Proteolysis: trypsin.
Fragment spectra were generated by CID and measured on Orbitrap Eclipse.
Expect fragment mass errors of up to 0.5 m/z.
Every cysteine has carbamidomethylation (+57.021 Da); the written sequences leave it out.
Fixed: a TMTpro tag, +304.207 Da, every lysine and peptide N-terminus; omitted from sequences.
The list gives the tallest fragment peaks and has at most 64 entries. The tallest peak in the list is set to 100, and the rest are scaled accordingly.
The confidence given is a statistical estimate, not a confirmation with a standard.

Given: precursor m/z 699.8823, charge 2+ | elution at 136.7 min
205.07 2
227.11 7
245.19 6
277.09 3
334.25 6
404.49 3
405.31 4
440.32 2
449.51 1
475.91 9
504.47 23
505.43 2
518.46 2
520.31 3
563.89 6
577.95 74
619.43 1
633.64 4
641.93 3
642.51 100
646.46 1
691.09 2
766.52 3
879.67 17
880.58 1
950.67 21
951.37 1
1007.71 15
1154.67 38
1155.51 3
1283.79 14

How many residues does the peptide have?
It contains 10 residues.

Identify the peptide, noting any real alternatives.
1. VTNFLAGFEP [99%]

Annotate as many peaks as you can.
227.11 = y2-H2O; 245.19 = y2; 404.49 = b1; 520.31 = y5; 619.43 = b3; 766.52 = b4; 879.67 = b5; 880.58 = b5 M+1; 950.67 = b6; 1007.71 = b7; 1154.67 = b8; 1155.51 = b8 M+1; 1283.79 = b9

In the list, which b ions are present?
b1, b3, b4, b5, b6, b7, b8 and b9.

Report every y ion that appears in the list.
y2 and y5.